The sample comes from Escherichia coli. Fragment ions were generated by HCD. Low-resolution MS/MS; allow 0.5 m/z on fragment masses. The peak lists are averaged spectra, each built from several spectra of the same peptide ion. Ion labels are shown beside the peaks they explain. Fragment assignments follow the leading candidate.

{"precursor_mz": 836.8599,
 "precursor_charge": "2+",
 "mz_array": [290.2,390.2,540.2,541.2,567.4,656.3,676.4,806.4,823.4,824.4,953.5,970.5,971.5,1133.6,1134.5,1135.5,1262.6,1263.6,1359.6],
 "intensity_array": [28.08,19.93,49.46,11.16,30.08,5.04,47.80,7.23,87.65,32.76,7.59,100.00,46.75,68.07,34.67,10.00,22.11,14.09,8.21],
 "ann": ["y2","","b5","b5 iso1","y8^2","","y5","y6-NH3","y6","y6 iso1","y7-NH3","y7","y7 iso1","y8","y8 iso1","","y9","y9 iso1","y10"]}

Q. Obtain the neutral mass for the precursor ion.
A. Take the m/z, subtract 1.00728, multiply what remains by 2, and you get 1671.705 Da.

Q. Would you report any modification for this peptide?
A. Yes, the peptide has cyclisation to pyroglutamate on Q1.

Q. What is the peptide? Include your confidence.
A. Q(-17.03)SDPEYFFKEEDR
Confidence: 0.99

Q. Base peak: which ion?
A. m/z 970.5 is labelled y7, which refers to the last 7 residues (FFKEEDR), charge 1+.

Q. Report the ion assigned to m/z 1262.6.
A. What appears at m/z 1262.6 is y9, namely the last 9 residues (EYFFKEEDR), charge 1+.